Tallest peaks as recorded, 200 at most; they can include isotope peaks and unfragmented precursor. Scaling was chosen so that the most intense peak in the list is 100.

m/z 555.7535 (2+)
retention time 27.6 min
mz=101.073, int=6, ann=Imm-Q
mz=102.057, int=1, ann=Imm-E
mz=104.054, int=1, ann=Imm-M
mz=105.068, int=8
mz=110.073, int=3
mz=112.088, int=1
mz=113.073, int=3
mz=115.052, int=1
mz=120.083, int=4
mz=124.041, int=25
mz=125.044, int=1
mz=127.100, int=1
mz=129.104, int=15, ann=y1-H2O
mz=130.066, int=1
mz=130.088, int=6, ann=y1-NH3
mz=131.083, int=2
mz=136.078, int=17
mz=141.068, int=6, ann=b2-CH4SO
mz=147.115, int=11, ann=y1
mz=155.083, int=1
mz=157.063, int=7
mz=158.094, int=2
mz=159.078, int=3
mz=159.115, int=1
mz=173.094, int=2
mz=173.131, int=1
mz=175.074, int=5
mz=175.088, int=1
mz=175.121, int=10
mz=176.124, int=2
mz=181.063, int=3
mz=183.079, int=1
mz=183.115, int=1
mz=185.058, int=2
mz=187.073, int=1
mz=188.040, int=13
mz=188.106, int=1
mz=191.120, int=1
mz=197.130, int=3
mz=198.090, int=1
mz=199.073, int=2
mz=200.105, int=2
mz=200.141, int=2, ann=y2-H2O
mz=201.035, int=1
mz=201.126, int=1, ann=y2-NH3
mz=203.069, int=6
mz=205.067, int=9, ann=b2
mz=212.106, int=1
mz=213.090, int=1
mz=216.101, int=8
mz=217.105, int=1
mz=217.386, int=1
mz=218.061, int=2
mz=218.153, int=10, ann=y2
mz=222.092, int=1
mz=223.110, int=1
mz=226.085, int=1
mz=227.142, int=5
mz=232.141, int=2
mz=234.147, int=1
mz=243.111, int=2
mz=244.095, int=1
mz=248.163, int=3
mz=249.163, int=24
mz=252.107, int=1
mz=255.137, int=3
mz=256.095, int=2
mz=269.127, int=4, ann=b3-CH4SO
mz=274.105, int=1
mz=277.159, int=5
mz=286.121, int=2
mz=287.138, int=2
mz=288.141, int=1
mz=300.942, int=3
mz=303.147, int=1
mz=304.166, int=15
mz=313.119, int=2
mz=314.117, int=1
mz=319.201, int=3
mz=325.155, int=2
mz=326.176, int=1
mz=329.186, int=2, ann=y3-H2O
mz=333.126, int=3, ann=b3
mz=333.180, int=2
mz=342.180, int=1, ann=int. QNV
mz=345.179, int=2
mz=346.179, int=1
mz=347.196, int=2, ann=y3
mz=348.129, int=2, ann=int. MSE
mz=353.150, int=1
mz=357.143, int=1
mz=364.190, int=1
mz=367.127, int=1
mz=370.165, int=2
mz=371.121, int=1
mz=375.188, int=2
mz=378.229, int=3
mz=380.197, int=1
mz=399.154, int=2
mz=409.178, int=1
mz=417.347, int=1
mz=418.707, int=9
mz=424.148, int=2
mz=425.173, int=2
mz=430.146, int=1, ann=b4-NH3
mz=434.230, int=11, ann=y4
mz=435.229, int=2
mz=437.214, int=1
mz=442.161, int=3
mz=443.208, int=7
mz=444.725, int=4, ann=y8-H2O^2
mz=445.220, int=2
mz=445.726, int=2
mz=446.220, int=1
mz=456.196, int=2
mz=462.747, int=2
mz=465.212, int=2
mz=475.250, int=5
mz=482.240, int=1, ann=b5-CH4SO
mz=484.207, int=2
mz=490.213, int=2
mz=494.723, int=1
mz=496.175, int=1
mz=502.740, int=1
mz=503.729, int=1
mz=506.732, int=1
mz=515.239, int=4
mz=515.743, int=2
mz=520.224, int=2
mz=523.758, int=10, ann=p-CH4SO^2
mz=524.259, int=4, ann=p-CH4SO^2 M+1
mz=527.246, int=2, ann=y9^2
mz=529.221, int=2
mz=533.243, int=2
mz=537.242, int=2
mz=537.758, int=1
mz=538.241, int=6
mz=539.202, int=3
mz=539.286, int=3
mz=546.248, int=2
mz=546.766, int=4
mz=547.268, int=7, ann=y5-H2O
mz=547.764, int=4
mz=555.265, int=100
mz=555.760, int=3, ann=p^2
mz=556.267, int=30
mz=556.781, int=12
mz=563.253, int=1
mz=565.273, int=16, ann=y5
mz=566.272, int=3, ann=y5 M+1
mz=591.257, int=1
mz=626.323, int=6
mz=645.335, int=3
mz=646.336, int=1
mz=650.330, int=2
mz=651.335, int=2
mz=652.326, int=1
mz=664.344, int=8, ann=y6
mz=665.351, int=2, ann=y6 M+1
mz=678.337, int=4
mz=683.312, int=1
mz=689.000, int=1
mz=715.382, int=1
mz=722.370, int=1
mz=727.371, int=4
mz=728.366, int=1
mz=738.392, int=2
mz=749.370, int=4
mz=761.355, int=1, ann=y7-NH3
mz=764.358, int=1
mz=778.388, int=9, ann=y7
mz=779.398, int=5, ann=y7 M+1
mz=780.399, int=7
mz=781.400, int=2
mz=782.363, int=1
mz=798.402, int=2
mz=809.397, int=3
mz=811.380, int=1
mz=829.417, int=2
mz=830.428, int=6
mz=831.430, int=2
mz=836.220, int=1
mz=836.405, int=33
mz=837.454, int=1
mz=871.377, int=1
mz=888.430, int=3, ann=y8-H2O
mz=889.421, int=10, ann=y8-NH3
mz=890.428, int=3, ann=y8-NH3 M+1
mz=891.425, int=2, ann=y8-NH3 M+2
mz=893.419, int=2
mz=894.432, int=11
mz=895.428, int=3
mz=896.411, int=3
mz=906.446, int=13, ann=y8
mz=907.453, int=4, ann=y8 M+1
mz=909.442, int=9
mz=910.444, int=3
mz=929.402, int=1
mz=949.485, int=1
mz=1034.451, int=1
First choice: GM[Oxidation]QNVMSEAK
Confidence: strong, 90%
Elemental formula: C43H75N13O17S2
Mass error: +7.1 ppm
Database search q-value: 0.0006
Protein match: Ribosome biogenesis GTPase A (ylqF, A0AAW9JY83)
Protein's organism: Carnobacterium maltaromaticum
Precursor neutral mass: 1109.492 Da
Residues the ladder does not order: none

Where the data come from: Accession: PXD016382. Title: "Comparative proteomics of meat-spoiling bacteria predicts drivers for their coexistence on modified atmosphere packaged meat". Proteolysis was carried out with trypsin. Peptides were fragmented with HCD and the spectra were recorded on Q Exactive HF-X.